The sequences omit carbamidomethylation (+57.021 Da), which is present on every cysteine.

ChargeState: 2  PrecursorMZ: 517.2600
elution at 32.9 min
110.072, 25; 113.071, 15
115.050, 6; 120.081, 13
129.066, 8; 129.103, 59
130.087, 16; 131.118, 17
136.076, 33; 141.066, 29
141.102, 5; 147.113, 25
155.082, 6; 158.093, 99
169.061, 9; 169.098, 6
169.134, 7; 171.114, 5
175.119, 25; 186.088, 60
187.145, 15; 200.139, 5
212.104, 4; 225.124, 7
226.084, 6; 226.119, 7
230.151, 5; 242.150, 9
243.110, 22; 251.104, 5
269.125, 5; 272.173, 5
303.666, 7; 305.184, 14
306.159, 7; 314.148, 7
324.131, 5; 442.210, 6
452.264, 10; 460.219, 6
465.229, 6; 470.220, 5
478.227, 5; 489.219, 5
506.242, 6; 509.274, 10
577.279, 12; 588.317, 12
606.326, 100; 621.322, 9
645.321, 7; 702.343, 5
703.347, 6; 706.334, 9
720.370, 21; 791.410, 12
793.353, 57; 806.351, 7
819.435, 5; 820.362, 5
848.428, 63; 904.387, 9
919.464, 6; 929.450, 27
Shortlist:
1. NAGANPGFGTK (confidence 0.99)
PTMs: none
Precursor error: +6.4 ppm
Intensity explained: 58%
Bond coverage: 8 of 10
From protein: Mitochondrial 2-oxoglutarate/malate carrier protein (101740913, A0A8R2AL72)
Protein positions: 102-112
Measured neutral mass: 1032.505 Da
Residues the ladder does not order: G7-F8, G9-T10
Annotation:
110.072, 25 <none>; 113.071, 15 <none>
115.050, 6 <none>; 120.081, 13 <imm F>
129.066, 8 <int. AG>; 129.103, 59 <y1-18>
130.087, 16 <y1-17>; 131.118, 17 <none>
136.076, 33 <none>; 141.066, 29 <none>
141.102, 5 <none>; 147.113, 25 <y1>
155.082, 6 <int. PG>; 158.093, 99 <a2>
169.061, 9 <b2-17>; 169.098, 6 <none>
169.134, 7 <none>; 171.114, 5 <none>
175.119, 25 <none>; 186.088, 60 <b2>
187.145, 15 <none>; 200.139, 5 <none>
212.104, 4 <int. NP>; 225.124, 7 <none>
226.084, 6 <b3-17>; 226.119, 7 <none>
230.151, 5 <y2-18>; 242.150, 9 <none>
243.110, 22 <b3>; 251.104, 5 <none>
269.125, 5 <int. NPG>; 272.173, 5 <none>
303.666, 7 <y6^2>; 305.184, 14 <y3>
306.159, 7 <none>; 314.148, 7 <b4>
324.131, 5 <none>; 442.210, 6 <none>
452.264, 10 <none>; 460.219, 6 <int. PGFGT>
465.229, 6 <none>; 470.220, 5 <none>
478.227, 5 <none>; 489.219, 5 <none>
506.242, 6 <none>; 509.274, 10 <y5>
577.279, 12 <none>; 588.317, 12 <y6-18>
606.326, 100 <y6>; 621.322, 9 <none>
645.321, 7 <none>; 702.343, 5 <none>
703.347, 6 <y7-17>; 706.334, 9 <none>
720.370, 21 <y7>; 791.410, 12 <y8>
793.353, 57 <none>; 806.351, 7 <none>
819.435, 5 <none>; 820.362, 5 <none>
848.428, 63 <y9>; 904.387, 9 <none>
919.464, 6 <y10>; 929.450, 27 <none>

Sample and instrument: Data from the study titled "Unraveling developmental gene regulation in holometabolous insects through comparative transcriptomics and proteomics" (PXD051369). Sample from Bombyx mori. Cryo-milled whole animals lysed in LDS/DTT, short NuPAGE gel run, in-gel trypsin digestion, C18 StageTips; 50 cm C18 nanoLC, Orbitrap Exploris 480, positive mode, top-20 DDA; MaxQuant LFQ. Sample details: material: whole animal; time: pupa, day 3 post-pupation; stage: pupa. Proteolytic enzyme: trypsin. These are HCD spectra acquired on Orbitrap Exploris 480.